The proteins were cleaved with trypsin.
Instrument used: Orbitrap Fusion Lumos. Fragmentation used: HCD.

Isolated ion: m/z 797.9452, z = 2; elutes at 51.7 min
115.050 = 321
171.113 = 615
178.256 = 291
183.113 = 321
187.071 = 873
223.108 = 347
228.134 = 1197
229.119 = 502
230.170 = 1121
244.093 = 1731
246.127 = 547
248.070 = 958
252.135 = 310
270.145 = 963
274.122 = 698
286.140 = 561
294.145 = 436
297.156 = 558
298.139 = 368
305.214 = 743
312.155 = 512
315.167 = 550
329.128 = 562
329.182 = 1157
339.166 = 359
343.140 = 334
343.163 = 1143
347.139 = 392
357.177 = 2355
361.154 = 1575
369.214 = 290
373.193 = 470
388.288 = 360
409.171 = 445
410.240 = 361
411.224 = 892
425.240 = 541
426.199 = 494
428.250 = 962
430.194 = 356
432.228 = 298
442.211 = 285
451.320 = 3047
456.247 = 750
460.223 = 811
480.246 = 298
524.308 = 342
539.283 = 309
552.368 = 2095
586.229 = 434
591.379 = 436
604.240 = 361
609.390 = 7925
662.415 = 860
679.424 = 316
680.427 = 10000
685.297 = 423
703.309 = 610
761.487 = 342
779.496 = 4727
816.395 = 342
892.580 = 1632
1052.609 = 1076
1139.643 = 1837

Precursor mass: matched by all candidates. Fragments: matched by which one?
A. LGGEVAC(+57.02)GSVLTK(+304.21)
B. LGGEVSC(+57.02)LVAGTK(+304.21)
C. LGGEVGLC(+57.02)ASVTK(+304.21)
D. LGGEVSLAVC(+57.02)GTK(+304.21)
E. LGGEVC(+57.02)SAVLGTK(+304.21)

Candidate B, LGGEVSC(+57.02)LVAGTK(+304.21). b and y ions matched in the spectrum: 7 for A, 14 for B, 7 for C, 9 for D and 10 for E.

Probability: 99%
Annotation: {"int GG": 115.05, "b2": 171.11, "int GE": 187.07, "b3": 228.13, "int EV": 229.12, "int GGE": 244.09, "int C(+57.02)L-CO": 246.13, "int SC(+57.02)": 248.07, "int C(+57.02)L": 274.12, "int GEV": 286.14, "whole tag": 305.21, "int VSC(+57.02)-H2O": 329.13, "a4": 329.18, "b4-H2O": 339.17, "int GGEV": 343.16, "int VSC(+57.02)": 347.14, "b4": 357.18, "int SC(+57.02)L": 361.15, "int C(+57.02)LV": 373.19, "a5": 428.25, "y1": 451.32, "b5": 456.25, "int VSC(+57.02)L": 460.22, "y2": 552.37, "y3-H2O": 591.38, "y3": 609.39, "y4-H2O": 662.42, "y4": 680.43, "b7-H2O": 685.30, "b7": 703.31, "y5-H2O": 761.49, "y5": 779.50, "b8": 816.40, "y6": 892.58, "y7": 1052.61, "y8": 1139.64}